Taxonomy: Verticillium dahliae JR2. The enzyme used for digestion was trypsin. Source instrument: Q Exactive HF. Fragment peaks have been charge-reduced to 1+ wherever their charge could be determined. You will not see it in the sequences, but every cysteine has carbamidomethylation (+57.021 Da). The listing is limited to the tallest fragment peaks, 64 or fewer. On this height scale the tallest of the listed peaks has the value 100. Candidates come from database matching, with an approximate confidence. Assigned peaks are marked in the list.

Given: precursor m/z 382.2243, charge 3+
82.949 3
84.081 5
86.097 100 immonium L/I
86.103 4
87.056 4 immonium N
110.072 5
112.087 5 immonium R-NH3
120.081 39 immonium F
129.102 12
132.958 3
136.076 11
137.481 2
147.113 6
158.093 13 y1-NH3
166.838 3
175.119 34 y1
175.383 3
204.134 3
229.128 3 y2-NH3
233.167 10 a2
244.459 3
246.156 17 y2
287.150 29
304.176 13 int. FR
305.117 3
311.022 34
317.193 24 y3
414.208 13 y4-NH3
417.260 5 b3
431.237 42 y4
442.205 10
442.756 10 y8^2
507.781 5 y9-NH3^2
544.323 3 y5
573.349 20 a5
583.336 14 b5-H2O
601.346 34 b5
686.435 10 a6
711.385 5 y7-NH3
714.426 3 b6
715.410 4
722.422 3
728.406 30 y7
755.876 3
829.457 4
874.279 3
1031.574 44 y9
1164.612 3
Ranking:
#1 LFRPSLNAAR | very high, 99%
Mods: none; Monoisotopic mass: 1143.6513 Da; Error: -0.2 ppm; Cleavages seen: 8 of 9; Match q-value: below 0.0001; Neutral mass: 1143.651 Da